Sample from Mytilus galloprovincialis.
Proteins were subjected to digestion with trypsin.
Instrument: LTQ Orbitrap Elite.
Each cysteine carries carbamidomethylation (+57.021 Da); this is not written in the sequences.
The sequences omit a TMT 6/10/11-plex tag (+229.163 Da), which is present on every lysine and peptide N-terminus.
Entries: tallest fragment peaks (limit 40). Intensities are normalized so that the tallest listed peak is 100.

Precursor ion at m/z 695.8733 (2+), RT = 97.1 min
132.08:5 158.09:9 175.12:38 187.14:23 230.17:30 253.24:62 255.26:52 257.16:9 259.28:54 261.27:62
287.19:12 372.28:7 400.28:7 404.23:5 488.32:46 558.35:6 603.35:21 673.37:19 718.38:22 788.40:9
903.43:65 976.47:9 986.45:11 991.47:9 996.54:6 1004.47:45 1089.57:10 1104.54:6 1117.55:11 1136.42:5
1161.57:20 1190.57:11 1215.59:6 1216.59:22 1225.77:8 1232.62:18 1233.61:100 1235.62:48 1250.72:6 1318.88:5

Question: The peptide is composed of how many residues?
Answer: It has 11 residues.

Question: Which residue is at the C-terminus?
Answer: That is arginine (R).

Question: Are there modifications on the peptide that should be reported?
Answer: No, none.

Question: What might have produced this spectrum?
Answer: GLGTDDDTLVR (very high)

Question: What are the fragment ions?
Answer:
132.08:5[?] 158.09:9[y1-17] 175.12:38[y1] 187.14:23[?] 230.17:30[whole tag] 253.24:62[?] 255.26:52[?] 257.16:9[y2-17] 259.28:54[?] 261.27:62[?]
287.19:12[b1] 372.28:7[a2] 400.28:7[b2] 404.23:5[?] 488.32:46[y4] 558.35:6[b4] 603.35:21[y5] 673.37:19[b5] 718.38:22[y6] 788.40:9[b6]
903.43:65[b7] 976.47:9[a8] 986.45:11[b8-18] 991.47:9[y9] 996.54:6[?] 1004.47:45[b8] 1089.57:10[a9] 1104.54:6[?] 1117.55:11[b9] 1136.42:5[?]
1161.57:20[?] 1190.57:11[?] 1215.59:6[?] 1216.59:22[?] 1225.77:8[?] 1232.62:18[?] 1233.61:100[?] 1235.62:48[?] 1250.72:6[?] 1318.88:5[?]

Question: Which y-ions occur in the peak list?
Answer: y1, y4, y5, y6 and y9.